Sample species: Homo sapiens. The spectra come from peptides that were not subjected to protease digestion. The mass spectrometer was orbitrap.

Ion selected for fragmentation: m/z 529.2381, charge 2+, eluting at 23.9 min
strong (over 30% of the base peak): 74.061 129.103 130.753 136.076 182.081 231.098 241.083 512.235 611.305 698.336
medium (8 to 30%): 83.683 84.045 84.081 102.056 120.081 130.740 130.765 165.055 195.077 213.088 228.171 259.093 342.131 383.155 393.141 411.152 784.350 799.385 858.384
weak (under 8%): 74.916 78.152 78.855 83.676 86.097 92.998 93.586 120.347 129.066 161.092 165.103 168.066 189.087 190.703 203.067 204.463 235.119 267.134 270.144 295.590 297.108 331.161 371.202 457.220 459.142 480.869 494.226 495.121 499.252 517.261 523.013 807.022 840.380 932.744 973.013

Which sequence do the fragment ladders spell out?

Precursor at m/z 529.2381 and 2+, hence neutral mass 1056.462 Da.

The y series goes from the C-terminus, and its starting value is water plus a proton (19.018):
y1 182.081: +163.063 = Y
y2 297.108: +115.027 = D
y4 512.235: +215.127 = a gap that fits K + S (order open)
y5 611.305: +99.070 = V
y6 698.336: +87.031 = S
y7 799.385: +101.049 = T
From the end of the y ladder to the whole peptide (MH+): 258.08 = tentatively E + E

Partial sequence: [gap 258.08]TSV[gap 215.127]DY.

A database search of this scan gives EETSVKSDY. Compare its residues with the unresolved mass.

258.08 Da is EE, whose residues add up to 258.085.
215.127 Da is KS, whose residues add up to 215.127.
Calculated mass 1056.461 Da; observed 1056.462 Da.

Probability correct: 99%
Assigned peaks:
74.061	imm. T
84.045	imm. E-H2O
84.081	imm. K-NH3
102.056	a1
136.076	imm. Y
161.092	internal TS-CO
182.081	y1
189.087	internal TS
203.067	internal SD
228.171	internal VK
231.098	a2
241.083	b2-H2O
259.093	b2
297.108	y2
331.161	internal KSD
342.131	b3-H2O
494.226	y4-H2O
512.235	y4
611.305	y5
698.336	y6
799.385	y7
858.384	b8-H2O